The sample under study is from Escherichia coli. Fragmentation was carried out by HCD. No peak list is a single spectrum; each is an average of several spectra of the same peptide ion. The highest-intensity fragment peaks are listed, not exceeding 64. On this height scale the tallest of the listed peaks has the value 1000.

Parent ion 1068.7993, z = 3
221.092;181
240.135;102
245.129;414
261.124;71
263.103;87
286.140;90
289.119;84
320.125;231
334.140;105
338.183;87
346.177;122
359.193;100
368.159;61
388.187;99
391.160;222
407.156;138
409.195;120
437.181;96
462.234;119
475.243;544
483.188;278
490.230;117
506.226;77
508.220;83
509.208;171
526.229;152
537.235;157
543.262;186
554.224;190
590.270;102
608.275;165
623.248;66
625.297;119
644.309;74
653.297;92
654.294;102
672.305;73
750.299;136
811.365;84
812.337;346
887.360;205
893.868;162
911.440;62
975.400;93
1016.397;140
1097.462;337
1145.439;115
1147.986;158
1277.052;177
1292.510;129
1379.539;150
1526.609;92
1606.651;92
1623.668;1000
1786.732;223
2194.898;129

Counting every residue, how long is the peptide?
26 residues long.

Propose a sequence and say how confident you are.
* YGFDAVSAVTPFYYPFSFEEHC[Carbamidomethyl]DHYR (secure, 99%)

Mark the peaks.
- b2, 221.092
- int PF, 245.129
- int YP, 261.124
- int FD, 263.103
- int DAV, 286.140
- int GFD, 320.125
- int FDA, 334.140
- y2, 338.183
- int TPF, 346.177
- int SAVT, 359.193
- b3, 368.159
- int GFDA, 391.160
- y3, 475.243
- b4, 483.188
- a5, 526.229
- b5, 554.224
- y4, 590.270
- int PFSFE, 608.275
- a6, 625.297
- b6, 653.297
- y5, 750.299
- b8, 811.365
- y12 2+, 812.337
- y6, 887.360
- y13 2+, 893.868
- y14 2+, 975.400
- y7, 1016.397
- y16 2+, 1097.462
- y8, 1145.439
- y17 2+, 1147.986
- y9, 1292.510
- y10, 1379.539
- y11, 1526.609
- y12-NH3, 1606.651
- y12, 1623.668
- y13, 1786.732

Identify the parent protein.
N-acetylneuraminate lyase (nanA, P0A6L4), residues 98 to 123.

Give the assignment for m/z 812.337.
m/z 812.337 is identified as y12 2+, representing the last 12 residues (PFSFEEHCDHYR), charge 2+.

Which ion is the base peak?
m/z 1623.668 is due to y12, that is, the last 12 residues (PFSFEEHCDHYR), charge 1+.

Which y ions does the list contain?
y2, y3, y4, y5, y6, y7, y8, y9, y10, y11, y12, y13, y14, y16 and y17.